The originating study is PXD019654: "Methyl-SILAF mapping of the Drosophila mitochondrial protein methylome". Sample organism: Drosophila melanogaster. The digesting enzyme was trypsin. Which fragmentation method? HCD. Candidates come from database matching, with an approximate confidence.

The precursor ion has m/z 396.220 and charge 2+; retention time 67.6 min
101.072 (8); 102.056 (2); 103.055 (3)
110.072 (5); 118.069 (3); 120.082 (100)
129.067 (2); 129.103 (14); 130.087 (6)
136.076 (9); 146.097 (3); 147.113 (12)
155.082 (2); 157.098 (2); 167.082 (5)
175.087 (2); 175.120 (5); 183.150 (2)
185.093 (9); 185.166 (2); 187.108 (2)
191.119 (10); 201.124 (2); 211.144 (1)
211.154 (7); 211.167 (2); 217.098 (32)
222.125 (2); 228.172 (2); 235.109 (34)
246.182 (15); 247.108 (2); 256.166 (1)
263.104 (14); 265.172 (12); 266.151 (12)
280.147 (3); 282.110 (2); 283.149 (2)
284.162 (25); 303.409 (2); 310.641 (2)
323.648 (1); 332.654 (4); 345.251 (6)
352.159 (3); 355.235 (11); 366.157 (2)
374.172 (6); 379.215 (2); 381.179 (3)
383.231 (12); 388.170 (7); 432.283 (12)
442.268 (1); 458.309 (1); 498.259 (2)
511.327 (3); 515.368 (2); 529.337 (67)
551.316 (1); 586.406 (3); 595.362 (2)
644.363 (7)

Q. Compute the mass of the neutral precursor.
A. Computed: 790.425 Da. Method: (m/z − 1.00728) × 2.

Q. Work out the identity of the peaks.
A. 147.113 -> y_1+ +K, 246.182 -> y_2+ +V, 345.251 -> y_3+ +V, 432.283 -> y_4+ +S, 529.337 -> y_5+ +P, 265.172 -> y_5++, 644.363 -> y_6+ +D, 263.104 -> b_2+ +FD, 129.103 -> y_1-H2O+, 130.087 -> y_1-NH3+, 228.172 -> y_2-H2O+, 511.327 -> y_5-H2O+, 256.166 -> y_5-H2O++, 235.109 -> a_2+, 157.098 -> PS-CO internal, 167.082 -> PS-H2O internal, 185.093 -> PS internal, 187.108 -> SV internal, 266.151 -> PSV-H2O internal, 284.162 -> PSV internal, 383.231 -> PSVV internal, 120.082 -> immonium F

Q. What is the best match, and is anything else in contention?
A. {"FDPSVVK": "99%"}

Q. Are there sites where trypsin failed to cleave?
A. The peptide contains none.

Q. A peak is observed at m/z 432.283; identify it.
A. The identity of the m/z 432.283 peak is y_4+: the last 4 residues (SVVK), charge 1+.

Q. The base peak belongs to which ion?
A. m/z 120.082: immonium F, the immonium ion of phenylalanine.